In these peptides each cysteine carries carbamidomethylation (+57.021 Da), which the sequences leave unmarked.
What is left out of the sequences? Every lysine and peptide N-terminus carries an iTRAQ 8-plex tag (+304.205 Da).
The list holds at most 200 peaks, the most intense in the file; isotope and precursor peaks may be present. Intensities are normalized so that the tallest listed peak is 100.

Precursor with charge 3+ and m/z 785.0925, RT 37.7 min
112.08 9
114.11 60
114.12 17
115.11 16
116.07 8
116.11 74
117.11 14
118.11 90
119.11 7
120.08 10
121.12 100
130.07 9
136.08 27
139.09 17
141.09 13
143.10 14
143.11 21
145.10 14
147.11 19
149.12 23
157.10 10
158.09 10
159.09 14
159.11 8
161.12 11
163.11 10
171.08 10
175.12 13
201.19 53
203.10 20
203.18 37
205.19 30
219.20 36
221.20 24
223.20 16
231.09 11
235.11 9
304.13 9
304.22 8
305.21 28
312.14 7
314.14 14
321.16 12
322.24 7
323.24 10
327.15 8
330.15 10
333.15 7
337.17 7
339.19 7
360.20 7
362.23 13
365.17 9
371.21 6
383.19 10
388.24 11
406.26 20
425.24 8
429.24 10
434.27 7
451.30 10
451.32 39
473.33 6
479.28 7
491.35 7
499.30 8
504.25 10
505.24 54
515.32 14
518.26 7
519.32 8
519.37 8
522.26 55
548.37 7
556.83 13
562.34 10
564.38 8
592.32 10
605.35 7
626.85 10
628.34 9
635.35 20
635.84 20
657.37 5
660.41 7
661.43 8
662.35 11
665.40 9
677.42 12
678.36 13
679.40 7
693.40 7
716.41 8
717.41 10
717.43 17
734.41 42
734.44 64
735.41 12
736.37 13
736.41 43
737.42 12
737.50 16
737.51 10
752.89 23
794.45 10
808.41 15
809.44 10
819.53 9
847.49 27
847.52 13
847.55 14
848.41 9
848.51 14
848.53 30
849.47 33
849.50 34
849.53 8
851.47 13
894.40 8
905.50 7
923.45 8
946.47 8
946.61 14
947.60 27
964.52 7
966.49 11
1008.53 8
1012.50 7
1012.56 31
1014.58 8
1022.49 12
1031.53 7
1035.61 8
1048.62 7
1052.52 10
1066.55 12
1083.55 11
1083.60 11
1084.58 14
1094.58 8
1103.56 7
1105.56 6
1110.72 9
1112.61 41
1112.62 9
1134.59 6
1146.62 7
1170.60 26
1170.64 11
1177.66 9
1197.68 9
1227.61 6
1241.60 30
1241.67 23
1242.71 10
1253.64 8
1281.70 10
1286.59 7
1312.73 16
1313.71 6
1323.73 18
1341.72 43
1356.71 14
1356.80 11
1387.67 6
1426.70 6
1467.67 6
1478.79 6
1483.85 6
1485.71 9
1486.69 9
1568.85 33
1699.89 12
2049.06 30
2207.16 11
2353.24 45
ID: KMEDASAYLTLPSYR (0.99)
Modified residues: only the fixed ones; Formula: C91[13C]14H169N25[15N]2O31S; Calculated monoisotopic mass: 2352.2609 Da; Bonds covered: 13 of 14; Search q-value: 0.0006; Source protein: Dedicator of cytokinesis 2 (DOCK2, A0ABI7Z8K3); Residues: 558-572; Organism: Felis catus; Neutral mass: 2352.256 Da; Stretches of unproven order: P12-S13
Fragment ions: 114.11 tag reporter | 114.12 tag reporter | 115.11 tag reporter | 116.11 tag reporter | 117.11 tag reporter | 118.11 tag reporter | 119.11 tag reporter | 121.12 tag reporter | 136.08 imm(Y) | 158.09 y(1)-NH3 | 175.12 y(1) | 321.16 y(2)-NH3 | 360.20 y(6)-NH3++ | 425.24 y(7)++ | 499.30 b(3)++ | 504.25 y(4)-H2O | 505.24 y(4)-NH3 | 522.26 y(4) | 592.32 b(5)++ | 626.85 b(6)-H2O++ | 635.35 y(5) | 635.84 b(6)++ | 662.35 b(7)-H2O++ | 736.41 y(6) | 737.42 y(6) 13C | 737.51 b(1) | 752.89 b(8)++ | 809.44 b(9)++ | 849.50 y(7) | 851.47 b(10)-NH3++ | 1008.53 b(13)++ | 1012.56 y(8) | 1066.55 y(9)-NH3 | 1083.60 y(9) | 1112.62 b(4) | 1170.60 y(10) | 1241.67 y(11) | 1253.64 b(6)-NH3 | 1323.73 b(7)-H2O | 1341.72 b(7) | 1485.71 y(13)

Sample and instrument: The sample is from Felis catus. Sample details: time: 7 days post-infection. Enzyme used for proteolysis: trypsin. The instrument used was TripleTOF 5600.